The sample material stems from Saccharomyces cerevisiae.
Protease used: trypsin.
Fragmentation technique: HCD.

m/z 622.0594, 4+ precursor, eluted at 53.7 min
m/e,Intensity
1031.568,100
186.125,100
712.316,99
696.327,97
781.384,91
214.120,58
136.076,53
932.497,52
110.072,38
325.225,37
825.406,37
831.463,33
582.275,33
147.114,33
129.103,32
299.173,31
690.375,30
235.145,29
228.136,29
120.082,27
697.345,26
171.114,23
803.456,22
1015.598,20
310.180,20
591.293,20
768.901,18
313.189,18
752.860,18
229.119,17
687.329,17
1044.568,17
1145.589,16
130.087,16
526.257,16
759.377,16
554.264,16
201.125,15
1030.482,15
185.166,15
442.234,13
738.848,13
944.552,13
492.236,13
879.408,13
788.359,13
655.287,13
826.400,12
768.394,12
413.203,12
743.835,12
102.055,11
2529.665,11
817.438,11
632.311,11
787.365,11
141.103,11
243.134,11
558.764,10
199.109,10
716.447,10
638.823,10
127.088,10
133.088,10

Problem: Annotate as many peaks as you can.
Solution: [(147.114, "y(1) +K"), (310.180, "y(2) +Y"), (526.257, "y(4) +SE"), (655.287, "y(5) +E"), (712.316, "y(6) +G"), (825.406, "y(7) +I"), (413.203, "y(7)^2+"), (554.264, "b(5)"), (582.275, "b(10)^2+"), (638.823, "b(11)^2+ +I"), (696.327, "b(12)^2+ +D"), (752.860, "b(13)^2+ +L"), (781.384, "b(14)^2+ +G"), (129.103, "y(1)-18"), (130.087, "y(1)-17"), (879.408, "b(8)-18"), (687.329, "b(12)-18^2+"), (102.055, "immonium E"), (110.072, "immonium H"), (136.076, "immonium Y")]

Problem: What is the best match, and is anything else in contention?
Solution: TSDHIETLHEIDLGVIGESEYK
Match confidence: 99%
Competing matches: none found

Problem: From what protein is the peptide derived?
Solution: Ferrochelatase, mitochondrial (HEM15, P16622), residues 309 to 330.

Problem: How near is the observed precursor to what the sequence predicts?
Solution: The expected m/z is 622.0578, making the error +2.6 ppm.

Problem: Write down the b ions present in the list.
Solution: b5, b10, b11, b12, b13 and b14.